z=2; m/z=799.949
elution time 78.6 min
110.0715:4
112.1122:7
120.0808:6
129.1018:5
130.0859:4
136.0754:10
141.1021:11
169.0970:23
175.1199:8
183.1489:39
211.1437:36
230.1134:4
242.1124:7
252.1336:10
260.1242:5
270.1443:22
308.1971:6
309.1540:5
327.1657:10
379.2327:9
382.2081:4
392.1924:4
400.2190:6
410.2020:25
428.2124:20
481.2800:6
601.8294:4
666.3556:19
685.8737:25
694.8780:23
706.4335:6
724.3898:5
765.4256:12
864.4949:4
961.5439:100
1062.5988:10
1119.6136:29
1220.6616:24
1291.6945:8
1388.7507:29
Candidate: (+26)-LAPATGTPVVGGLTYR
ID confidence: 0.85
Alternatives: none
Modifications: an acetaldehyde adduct on the N-terminus
Calculated monoisotopic mass: 1597.8828 Da
Explained intensity: 87%
Cleavages seen: 10 of 15
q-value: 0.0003
From protein: Arginase-2, mitochondrial (Arg2, O08691)
Residues: 259-274
Species: Mus musculus
Order not fixed by the main ion series: L1-A2, G11-Y15
Matched peaks:
- 961.5439: y9
- 183.1489: a2
- 211.1437: b2
- 1119.6136: y11
- 1388.7507: y14
- 685.8737: y14-H2O(2+)
- 1220.6616: y12
- 169.0970: int(AP)
- 694.8780: y14(2+)
- 270.1443: int(PAT)
- 428.2124: int(PATGT)
- 666.3556: y6
- 765.4256: y7
- 141.1021: int(AP-CO)
- 252.1336: int(PAT-H2O)
- 136.0754: imm. Y
- 1062.5988: y10
- 327.1657: int(PATG)
- 379.2327: b4
- 1291.6945: y13
- 175.1199: y1
- 112.1122: a1
- 242.1124: int(TGT-H2O)
- 308.1971: b3
- 481.2800: y9(2+)
- 260.1242: int(TGT)
- 601.8294: y12-H2O(2+)
- 230.1134: int(ATG)
- 864.4949: y8

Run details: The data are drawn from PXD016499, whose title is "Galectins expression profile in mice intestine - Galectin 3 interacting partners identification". Organism of origin: Mus musculus. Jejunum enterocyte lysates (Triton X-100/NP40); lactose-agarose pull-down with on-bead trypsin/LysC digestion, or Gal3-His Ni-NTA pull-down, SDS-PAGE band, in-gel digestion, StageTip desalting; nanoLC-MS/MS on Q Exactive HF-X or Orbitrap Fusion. Conditions of this sample: strain: C57BL/6; material: jejunum enterocytes. The protease here was trypsin. Fragmentation = HCD.